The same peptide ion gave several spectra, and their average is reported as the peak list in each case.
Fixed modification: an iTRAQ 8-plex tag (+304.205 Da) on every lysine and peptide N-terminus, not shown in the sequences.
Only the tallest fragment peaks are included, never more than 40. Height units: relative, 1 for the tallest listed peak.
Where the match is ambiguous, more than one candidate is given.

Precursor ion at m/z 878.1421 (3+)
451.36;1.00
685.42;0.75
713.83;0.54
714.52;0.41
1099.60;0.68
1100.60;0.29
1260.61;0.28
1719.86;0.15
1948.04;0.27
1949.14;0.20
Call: GFPPIDSEITTAWDIFSK, probability 90%
Mods: only the fixed ones; Backbone bonds with an ion: 5 of 17
Matched peaks: y1 at 451.36, y3 at 685.42, y6 at 1099.60, y6+i at 1100.60, b9 at 1260.61, b13 at 1719.86, b15 at 1948.04, b15+i at 1949.14

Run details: Organism: Arabidopsis thaliana. The fragments were produced by CID. Fragments were measured at unit resolution, so match them within 0.5 m/z.